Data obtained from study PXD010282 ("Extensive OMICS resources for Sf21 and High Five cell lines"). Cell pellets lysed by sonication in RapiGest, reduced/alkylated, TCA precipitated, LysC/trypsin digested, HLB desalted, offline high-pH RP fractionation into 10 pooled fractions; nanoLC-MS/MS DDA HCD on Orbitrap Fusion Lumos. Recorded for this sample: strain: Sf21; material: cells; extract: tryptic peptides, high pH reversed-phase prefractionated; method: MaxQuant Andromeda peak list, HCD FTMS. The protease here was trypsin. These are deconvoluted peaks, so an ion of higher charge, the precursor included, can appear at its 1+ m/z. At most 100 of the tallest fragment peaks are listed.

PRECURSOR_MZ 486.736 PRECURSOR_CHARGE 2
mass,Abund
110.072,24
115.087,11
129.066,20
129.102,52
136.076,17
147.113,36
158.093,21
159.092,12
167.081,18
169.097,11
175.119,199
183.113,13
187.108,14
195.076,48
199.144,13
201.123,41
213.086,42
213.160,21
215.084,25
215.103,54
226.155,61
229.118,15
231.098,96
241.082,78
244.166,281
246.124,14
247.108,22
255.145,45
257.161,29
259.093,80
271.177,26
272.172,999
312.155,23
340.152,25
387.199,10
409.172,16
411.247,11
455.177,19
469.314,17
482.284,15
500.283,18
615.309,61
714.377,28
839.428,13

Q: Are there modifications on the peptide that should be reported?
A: Modifications to report: none.

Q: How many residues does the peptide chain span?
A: The peptide has 8 residues.

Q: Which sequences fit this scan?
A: {"EEVDIDPR": "secure, 99%"}

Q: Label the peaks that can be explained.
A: 175.12 (y1), 272.17 (y2), 387.20 (y3), 500.28 (y4), 615.31 (y5), 714.38 (y6), 259.09 (b2), 158.09 (y1-NH3), 255.15 (y2-NH3), 241.08 (b2-H2O), 340.15 (b3-H2O), 455.18 (b4-H2O), 231.10 (a2), 187.11 (internal-VD-CO), 201.12 (internal-EV-CO), 213.09 (internal-DP), 215.10 (internal-VD), 229.12 (internal-EV)